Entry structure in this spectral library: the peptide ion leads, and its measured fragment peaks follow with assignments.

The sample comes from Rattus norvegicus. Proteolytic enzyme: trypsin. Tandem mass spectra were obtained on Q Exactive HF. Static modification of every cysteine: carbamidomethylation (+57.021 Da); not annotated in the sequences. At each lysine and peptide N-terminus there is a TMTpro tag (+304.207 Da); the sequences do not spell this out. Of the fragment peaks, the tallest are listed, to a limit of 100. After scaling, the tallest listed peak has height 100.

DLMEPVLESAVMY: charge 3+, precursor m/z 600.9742
119.049 2
120.081 9
123.044 2
136.076 21 immonium Y
147.044 1
155.118 1
165.055 14
169.133 12 int PV-CO
182.081 22 y(1)
197.128 8 int PV
199.071 2
203.121 1
215.139 2 int LE-CO
230.170 2
243.134 5 int LE
248.193 1
249.123 1
258.145 1 int SAV
261.090 1 int ME
265.118 2
270.108 2
274.092 3
305.214 4 cleaved tag
310.212 6 int PVL
312.155 9 int LES-H2O
313.121 9 y(2)
322.241 2
323.225 2
330.166 2 int LES
337.187 2
348.220 3
348.257 8
366.267 1
383.192 2
387.187 1 int ESAV
392.246 2 a(1)
411.260 1
420.241 14 b(1)
439.255 6 int EPVL
450.272 2
451.320 5
505.330 3 a(2)
508.276 3
526.287 2 int PVLES
533.325 26 b(2)
550.387 1
566.327 2
569.329 2
580.316 1
590.383 1
597.323 4 int PVLESA
605.394 3
636.370 3 a(3)
664.366 28 b(3)
668.397 1
696.391 2
753.446 2
765.413 6 a(4)
776.463 2
777.429 2
792.407 2
793.408 100 b(4)
890.460 16 b(5)
900.517 1
961.534 5 a(6)
971.518 3 b(6)-H2O
989.529 47 b(6)
1102.613 5 b(7)
1155.646 1
1157.622 4
1172.675 1
1178.688 1
1201.673 38
Certainty: 0.99

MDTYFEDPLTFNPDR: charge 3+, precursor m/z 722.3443
110.071 2
112.087 1 immonium R-NH3
116.070 3
119.049 1
120.081 90 immonium F
136.076 43 immonium Y
158.092 2 y(1)-NH3
167.081 1
175.119 23 y(1)
183.149 17 int PL-CO
185.092 3 int DP-CO
196.060 2
199.071 2
211.144 8 int PL
213.087 4 int DP
215.139 2 int LT
221.128 3 int TF-CO
227.066 3 int ED-H2O
230.113 1
230.170 2
233.180 1
245.077 2 int ED
249.123 6 int TF
273.119 1 y(2)-NH3
277.118 9 int FE
283.144 3 int YF-CO
294.181 6 int PLT-H2O
305.214 3 cleaved tag
311.139 1 int YF
312.192 6 int PLT
323.225 1
326.167 3
348.256 1
363.166 1 int TFN
370.172 10 y(3)-NH3
374.134 2 int FED-H2O
387.198 16 y(3)
392.145 8 int FED
408.259 2 a(1)
409.208 2
427.218 1 int DPLT
436.254 8 b(1)
451.319 2
467.188 1
484.214 6 y(4)-NH3
501.241 14 y(4)
551.281 27 b(2)
556.276 2
573.302 2 int PLTFN
608.302 4
608.340 1
624.334 5 a(3)
634.318 17 b(3)-H2O
648.310 30 y(5)
651.325 2
652.329 54 b(3)
705.331 3
731.346 1 y(6)-H2O
732.332 2 y(6)-NH3
743.371 2
749.357 62 y(6)
759.341 1
769.387 4
771.365 5
785.384 2
787.397 24 a(4)
797.382 12 b(4)-H2O
814.389 2
815.392 82 b(4)
844.428 4 y(7)-H2O
862.441 26 y(7)
915.465 3
934.464 6 a(5)
941.483 9 y(8)-H2O
942.472 5 y(8)-NH3
959.494 100 y(8)
962.460 18 b(5)
1057.500 1 y(9)-NH3
1063.510 2 a(6)
1074.520 15 y(9)
1091.503 9 b(6)
1185.551 3 y(10)-H2O
1188.519 2 b(7)-H2O
1203.563 10 y(10)
1206.530 31 b(7)
1240.641 2
1243.646 2
1265.615 2
1269.631 5
1283.643 8
1286.655 6
1350.631 3 y(11)
1400.774 3
1426.754 6
1443.778 19
2005.101 2
2009.115 3
2165.238 3
Certainty: 0.99